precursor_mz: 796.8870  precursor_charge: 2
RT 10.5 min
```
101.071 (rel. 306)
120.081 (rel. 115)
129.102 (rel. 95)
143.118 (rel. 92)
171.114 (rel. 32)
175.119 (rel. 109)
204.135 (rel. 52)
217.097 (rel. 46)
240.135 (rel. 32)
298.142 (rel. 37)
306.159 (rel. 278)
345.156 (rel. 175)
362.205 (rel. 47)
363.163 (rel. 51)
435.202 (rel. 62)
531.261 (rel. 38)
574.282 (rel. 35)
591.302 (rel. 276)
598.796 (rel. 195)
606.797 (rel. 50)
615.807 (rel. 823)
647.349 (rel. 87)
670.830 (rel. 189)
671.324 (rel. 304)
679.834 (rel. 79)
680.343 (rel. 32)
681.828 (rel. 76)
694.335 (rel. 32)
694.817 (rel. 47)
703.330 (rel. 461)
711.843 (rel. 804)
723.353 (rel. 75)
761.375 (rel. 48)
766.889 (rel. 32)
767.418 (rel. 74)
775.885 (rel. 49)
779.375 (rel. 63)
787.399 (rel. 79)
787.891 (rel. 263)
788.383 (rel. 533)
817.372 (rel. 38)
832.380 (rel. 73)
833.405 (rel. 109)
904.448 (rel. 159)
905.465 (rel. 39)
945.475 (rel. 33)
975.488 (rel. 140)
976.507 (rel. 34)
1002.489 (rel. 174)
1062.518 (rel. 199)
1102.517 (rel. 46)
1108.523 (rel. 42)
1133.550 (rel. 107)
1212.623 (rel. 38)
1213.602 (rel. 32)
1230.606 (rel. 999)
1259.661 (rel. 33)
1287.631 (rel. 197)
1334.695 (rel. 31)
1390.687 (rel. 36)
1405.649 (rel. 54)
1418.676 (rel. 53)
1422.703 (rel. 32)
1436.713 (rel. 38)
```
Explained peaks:
ion	m/z
y13	1230.606
y13++	615.807
parent-NH3++	788.383
Q immonium	101.071
b7-H2O	671.324
parent-H2O++	787.891
y11	1062.518
y14-H2O++	670.830
b3-H2O	345.156
y9	904.448
y10	975.488
F immonium	120.081
y8	833.405
y12	1133.550
y1-H2O	129.102
y6	647.349
y14++	679.834
y15++	723.353
y2	204.135
b3	363.163
y13-H2O++	606.797
y4	362.205
b2-H2O	217.097
b11	1102.517
b5	531.261
Peptide candidates:
1. FSQPASAAADRESAGK 99%
Formula: C66H105N21O25
Calculated mass: 1591.7590 Da
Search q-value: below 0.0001
Measured neutral mass: 1591.759 Da
Probably mixed in: AVPEAYKQDREMR (2+, m/z 796.90): b2 171.114, y1 175.119, y2 306.159, y3 435.202, y4 591.302, b9 1002.489, b11 1287.631, b12 1418.676

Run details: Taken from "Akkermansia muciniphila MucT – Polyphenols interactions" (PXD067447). Sample from Akkermansia muciniphila ATCC BAA-835. Sample details: strain: MucT (ATCC BAA-835); material: cells; medium: basal medium; treatment: vehicle control; time: 21 h. The enzyme used for digestion was trypsin. For these measurements the instrument was Orbitrap Exploris 480 and fragmentation was done by HCD.